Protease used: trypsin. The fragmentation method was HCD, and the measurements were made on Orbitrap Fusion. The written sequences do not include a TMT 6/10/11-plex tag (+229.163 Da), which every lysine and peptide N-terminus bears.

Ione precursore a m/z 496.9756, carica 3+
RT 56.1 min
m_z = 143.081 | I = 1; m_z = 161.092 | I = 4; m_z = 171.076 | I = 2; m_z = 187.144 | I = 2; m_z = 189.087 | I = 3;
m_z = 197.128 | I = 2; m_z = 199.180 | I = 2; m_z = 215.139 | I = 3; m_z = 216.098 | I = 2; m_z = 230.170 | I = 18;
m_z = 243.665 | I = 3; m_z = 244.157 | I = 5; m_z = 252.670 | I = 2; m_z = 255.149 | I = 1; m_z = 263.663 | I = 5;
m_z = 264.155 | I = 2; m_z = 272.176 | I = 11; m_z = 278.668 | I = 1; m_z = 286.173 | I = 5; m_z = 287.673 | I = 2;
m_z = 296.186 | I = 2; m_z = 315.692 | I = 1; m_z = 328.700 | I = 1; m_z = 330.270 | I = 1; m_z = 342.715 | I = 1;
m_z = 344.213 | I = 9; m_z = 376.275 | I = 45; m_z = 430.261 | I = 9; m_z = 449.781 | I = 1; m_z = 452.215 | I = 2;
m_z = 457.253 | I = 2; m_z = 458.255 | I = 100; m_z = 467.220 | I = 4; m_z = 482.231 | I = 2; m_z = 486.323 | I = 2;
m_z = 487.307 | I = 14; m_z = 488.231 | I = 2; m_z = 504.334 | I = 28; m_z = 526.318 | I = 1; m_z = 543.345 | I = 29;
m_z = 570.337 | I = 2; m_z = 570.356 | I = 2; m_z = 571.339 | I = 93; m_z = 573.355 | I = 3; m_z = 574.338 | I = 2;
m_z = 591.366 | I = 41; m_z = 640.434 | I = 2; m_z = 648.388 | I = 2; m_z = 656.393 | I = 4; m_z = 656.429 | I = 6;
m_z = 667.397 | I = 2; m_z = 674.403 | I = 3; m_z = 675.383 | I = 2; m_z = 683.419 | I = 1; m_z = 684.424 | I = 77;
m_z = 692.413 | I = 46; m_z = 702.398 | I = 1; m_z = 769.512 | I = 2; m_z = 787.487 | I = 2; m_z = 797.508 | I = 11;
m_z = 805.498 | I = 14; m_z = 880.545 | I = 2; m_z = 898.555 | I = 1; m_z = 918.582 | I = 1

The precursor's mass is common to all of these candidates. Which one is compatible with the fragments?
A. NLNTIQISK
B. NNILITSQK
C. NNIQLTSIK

Answer B: NNILITSQK.

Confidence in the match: 0.99
What each peak is:
* 161.09 = internal TS-CO
* 171.08 = internal TS-H2O
* 187.14 = internal IT-CO
* 189.09 = internal TS
* 197.13 = internal IT-H2O
* 215.14 = internal IT
* 216.10 = internal SQ
* 230.17 = cleaved tag
* 244.16 = y2-NH3++
* 252.67 = y2++
* 287.67 = y3-NH3++
* 296.19 = y3++
* 344.21 = b1
* 376.28 = y1
* 430.26 = a2
* 458.26 = b2
* 486.32 = y2-H2O
* 487.31 = y2-NH3
* 504.33 = y2
* 543.35 = a3
* 571.34 = b3
* 573.36 = y8++
* 574.34 = y3-NH3
* 591.37 = y3
* 656.43 = a4
* 667.40 = b4-NH3
* 674.40 = y4-H2O
* 675.38 = y4-NH3
* 684.42 = b4
* 692.41 = y4
* 769.51 = a5
* 787.49 = y5-H2O
* 797.51 = b5
* 805.50 = y5
* 880.55 = b6-H2O
* 898.56 = b6
* 918.58 = y6